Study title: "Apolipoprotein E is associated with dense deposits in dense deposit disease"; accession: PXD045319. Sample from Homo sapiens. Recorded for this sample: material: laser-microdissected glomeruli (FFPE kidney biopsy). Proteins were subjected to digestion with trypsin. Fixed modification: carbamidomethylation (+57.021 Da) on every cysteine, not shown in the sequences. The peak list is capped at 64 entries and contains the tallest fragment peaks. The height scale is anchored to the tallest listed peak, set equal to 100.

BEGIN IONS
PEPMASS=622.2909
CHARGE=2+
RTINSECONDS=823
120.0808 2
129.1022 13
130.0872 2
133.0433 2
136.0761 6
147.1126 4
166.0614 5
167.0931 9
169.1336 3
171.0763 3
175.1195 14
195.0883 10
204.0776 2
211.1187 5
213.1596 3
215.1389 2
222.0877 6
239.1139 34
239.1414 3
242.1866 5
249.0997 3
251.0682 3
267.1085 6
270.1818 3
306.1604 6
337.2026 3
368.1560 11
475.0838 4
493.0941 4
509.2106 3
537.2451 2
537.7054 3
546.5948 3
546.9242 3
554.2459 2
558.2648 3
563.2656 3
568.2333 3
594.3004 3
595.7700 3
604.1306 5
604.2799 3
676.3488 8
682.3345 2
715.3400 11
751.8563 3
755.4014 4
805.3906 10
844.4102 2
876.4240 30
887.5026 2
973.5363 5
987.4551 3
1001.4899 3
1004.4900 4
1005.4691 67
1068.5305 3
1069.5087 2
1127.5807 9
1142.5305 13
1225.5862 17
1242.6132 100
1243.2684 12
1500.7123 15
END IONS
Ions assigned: {"175.1195": "y1 +R", "306.1604": "y2 +M", "563.2656": "y4 +QE", "676.3488": "y5 +I", "805.3906": "y6 +Q[+0.9840]", "876.4240": "y7 +A", "1005.4691": "y8 +E", "1142.5305": "y9 +H", "239.1139": "b2 +TH", "368.1560": "b3 +E", "568.2333": "b5 +AQ[+0.9840]", "987.4551": "y8-H2O", "211.1187": "a2"}
Sequence: THEAQ[+0.9840]IQEMR
Est. probability: 99%
Mods: deamidation on Q5 | Theoretical neutral mass: 1242.5663 Da | Error: +0.8 ppm | Matched intensity: 38% | Bond coverage: 8 of 9 | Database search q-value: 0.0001 | Protein match: Myosin-9 (MYH9, P35579) | Position in protein: 1182-1191 | Neutral mass: 1242.567 Da